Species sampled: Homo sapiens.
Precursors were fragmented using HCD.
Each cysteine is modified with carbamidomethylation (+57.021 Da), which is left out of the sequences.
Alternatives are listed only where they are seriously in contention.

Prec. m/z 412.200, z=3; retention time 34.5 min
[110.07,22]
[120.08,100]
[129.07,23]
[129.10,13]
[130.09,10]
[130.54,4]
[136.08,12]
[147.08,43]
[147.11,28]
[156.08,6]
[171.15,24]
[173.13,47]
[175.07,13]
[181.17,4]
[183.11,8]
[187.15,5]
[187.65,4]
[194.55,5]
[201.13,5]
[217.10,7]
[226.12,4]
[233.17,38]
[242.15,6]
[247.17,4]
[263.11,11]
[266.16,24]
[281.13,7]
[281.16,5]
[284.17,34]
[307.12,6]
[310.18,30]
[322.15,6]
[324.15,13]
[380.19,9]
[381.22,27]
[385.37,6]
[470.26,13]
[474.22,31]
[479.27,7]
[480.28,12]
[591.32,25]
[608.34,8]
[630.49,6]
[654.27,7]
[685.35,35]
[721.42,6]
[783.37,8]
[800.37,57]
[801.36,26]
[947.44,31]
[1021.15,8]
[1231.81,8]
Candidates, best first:
  SSLFDSQWHK, good
Theoretical neutral mass: 1233.5778 Da; Explained intensity: 60%; Cleavages seen: 7 of 9; Species: Homo sapiens; Neutral mass: 1233.578 Da; Order taken from the database: S6-Q7
Fragment assignments: 110.07 -> immonium H; 120.08 -> immonium F; 129.10 -> y1-H2O; 130.09 -> y1-NH3; 147.08 -> a2; 147.11 -> y1; 173.13 -> internal SL-CO; 175.07 -> b2; 183.11 -> internal SL-H2O; 201.13 -> internal SL; 263.11 -> internal FD; 266.16 -> y2-H2O; 284.17 -> y2; 324.15 -> internal WH; 470.26 -> y3; 474.22 -> y7++; 685.35 -> y5; 800.37 -> y6; 947.44 -> y7